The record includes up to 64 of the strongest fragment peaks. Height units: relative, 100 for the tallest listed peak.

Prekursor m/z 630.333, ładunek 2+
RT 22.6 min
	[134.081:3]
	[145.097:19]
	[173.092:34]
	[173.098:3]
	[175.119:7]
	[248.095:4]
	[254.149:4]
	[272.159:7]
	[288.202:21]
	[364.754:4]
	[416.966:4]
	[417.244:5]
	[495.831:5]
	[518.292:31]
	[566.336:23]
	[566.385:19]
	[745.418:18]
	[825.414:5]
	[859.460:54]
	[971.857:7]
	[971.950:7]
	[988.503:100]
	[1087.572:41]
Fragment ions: a2 at 145.097, b2 at 173.092, y1 at 175.119, b3-H2O at 254.149, b3 at 272.159, y2 at 288.202, y3 at 417.244, y4 at 518.292, y6 at 745.418, b8-H2O at 825.414, y7 at 859.460, y8 at 988.503, y9 at 1087.572
Candidates:
#1 TAVENNLTELR (confidence 0.99)
Calculated monoisotopic mass: 1258.6517 Da | Bond coverage: 8 of 10 | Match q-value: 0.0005 | Organism: Spironucleus salmonicida | Neutral mass: 1258.651 Da

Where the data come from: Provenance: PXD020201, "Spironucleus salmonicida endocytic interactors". Biological source: Spironucleus salmonicida. Sample details: extract: native anti-HA co-immunoprecipitation eluate. Peptides were produced with trypsin as the protease. Instrument used: Orbitrap Fusion Lumos.